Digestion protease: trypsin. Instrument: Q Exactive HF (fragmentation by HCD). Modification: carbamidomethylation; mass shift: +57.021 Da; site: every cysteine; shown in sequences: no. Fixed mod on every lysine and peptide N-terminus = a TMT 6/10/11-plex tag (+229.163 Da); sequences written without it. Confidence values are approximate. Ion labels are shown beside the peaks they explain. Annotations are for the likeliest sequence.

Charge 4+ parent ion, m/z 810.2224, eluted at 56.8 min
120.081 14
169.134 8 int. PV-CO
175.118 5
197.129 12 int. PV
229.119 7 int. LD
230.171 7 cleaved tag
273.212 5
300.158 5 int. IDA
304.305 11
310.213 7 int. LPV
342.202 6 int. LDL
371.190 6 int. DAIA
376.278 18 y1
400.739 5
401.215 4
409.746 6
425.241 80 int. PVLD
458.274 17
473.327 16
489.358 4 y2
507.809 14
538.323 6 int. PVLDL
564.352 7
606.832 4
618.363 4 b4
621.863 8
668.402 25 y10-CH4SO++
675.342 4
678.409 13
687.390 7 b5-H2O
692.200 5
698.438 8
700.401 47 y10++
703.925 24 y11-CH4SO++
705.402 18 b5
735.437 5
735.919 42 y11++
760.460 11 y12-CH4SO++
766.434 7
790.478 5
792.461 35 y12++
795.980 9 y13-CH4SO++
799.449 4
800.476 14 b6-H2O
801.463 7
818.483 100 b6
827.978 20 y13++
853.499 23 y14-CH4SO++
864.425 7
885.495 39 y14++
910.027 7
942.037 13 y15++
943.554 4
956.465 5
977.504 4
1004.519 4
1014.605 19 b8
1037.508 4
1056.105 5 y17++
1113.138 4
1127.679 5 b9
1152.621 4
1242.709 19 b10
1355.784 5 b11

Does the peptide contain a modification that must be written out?
Yes. Present: oxidation on M24.

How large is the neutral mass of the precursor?
3236.860 Da, i.e. (m/z − 1.00728) × 4.

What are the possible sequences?
SISTSLPVLDLIDAIAPNAVRPEM(ox)IK
Probability correct: 99%
Other candidates: none